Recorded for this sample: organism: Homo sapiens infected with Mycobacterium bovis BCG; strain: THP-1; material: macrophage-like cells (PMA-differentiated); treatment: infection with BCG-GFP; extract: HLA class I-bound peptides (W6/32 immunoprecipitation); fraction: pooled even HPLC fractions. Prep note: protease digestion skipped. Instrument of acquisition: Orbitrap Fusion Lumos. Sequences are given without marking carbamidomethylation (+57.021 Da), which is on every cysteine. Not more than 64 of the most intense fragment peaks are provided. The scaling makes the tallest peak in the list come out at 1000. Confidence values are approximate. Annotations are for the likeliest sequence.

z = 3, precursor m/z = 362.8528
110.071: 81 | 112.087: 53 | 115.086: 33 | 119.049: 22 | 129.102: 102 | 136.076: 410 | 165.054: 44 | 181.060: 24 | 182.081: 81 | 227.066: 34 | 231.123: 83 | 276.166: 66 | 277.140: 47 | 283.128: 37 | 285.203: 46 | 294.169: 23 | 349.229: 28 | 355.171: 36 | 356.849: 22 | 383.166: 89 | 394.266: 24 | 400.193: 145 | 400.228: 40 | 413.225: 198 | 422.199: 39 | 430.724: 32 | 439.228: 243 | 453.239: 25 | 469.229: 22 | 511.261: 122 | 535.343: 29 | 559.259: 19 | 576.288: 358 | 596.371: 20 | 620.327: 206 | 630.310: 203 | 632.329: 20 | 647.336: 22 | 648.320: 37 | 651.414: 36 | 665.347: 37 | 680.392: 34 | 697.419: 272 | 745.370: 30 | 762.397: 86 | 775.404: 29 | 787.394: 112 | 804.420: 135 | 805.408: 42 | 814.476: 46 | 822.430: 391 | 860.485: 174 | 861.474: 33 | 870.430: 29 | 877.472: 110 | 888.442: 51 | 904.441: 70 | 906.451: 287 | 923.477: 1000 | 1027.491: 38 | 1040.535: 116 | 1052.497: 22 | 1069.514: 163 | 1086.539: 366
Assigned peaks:
- 110.071: imm. H
- 112.087: imm. R-NH3
- 136.076: imm. Y
- 182.081: y1
- 227.066: b2
- 283.128: y2
- 355.171: a3
- 356.849: precursor-H2O^3
- 383.166: b3
- 400.228: internal DRK
- 422.199: y3-NH3
- 439.228: y3
- 453.239: b7^2
- 511.261: b4
- 559.259: y4-NH3
- 576.288: y4
- 620.327: a5
- 630.310: b5-H2O
- 648.320: b5
- 787.394: b6-NH3
- 804.420: b6
- 860.485: y6
- 888.442: b7-NH3
- 1086.539: precursor
Putative peptide: (-17.03)-QDRKHRTY (confidence 0.99)
PTMs: cyclisation to pyroglutamate on the N-terminus; Formula: C46H71N17O14; Calculated mass: 1085.5366 Da; Share of listed intensity explained: 43%; Backbone bonds with an ion: 6 of 7; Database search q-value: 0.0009; Observed mass: 1085.537 Da